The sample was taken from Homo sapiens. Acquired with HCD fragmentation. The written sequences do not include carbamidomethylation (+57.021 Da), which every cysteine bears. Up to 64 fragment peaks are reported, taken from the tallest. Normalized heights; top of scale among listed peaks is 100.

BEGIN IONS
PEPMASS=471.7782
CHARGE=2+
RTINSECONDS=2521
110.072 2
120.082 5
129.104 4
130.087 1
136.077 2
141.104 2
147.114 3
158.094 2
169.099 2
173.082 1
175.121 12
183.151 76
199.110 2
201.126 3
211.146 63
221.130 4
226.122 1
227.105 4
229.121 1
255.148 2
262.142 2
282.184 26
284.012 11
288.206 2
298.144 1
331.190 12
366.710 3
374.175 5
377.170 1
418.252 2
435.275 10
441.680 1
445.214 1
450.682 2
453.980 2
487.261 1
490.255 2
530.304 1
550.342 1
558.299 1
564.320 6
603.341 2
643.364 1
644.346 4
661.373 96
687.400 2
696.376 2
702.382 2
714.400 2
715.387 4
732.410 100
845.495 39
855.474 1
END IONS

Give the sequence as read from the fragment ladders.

From precursor m/z 471.7782 and charge 2+, the neutral mass comes to 941.542 Da.

We read the y series from the C-terminus, starting from water plus a proton (19.018):
y1 175.121: +156.103 = R
y2 288.206: +113.085 = L/I
y3 435.275: +147.069 = F
y4 564.320: +129.045 = E
y5 661.373: +97.053 = P
y6 732.410: +71.037 = A
y7 845.495: +113.085 = L/I
MH+ exceeds the last y ion by 97.05, corresponding to P

b ladder (N-terminus first), start = proton (1.007):
b2 211.146: +210.139 = a gap consistent with L/I + P
b3 282.184: +71.038 = A

Record: peptide PLAPEFIR, matched; mass 941.533 Da, calculated. The steps do not tell L from I, so the letters chosen there are not shown by the ladders.

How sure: 99%
Labelled peaks:
immonium F: 120.082
int AP-CO: 141.104
y1-NH3: 158.094
int AP: 169.099
y1: 175.121
a2: 183.151
int PE-CO: 199.110
b2: 211.146
int PE: 227.105
b3: 282.184
y2: 288.206
int APE: 298.144
y5²⁺: 331.190
y6²⁺: 366.710
int PEF: 374.175
y3-NH3: 418.252
y3: 435.275
int APEF: 445.214
int PEFI: 487.261
y4: 564.320
y5-H2O: 643.364
y5-NH3: 644.346
y5: 661.373
y6-H2O: 714.400
y6-NH3: 715.387
y6: 732.410
y7: 845.495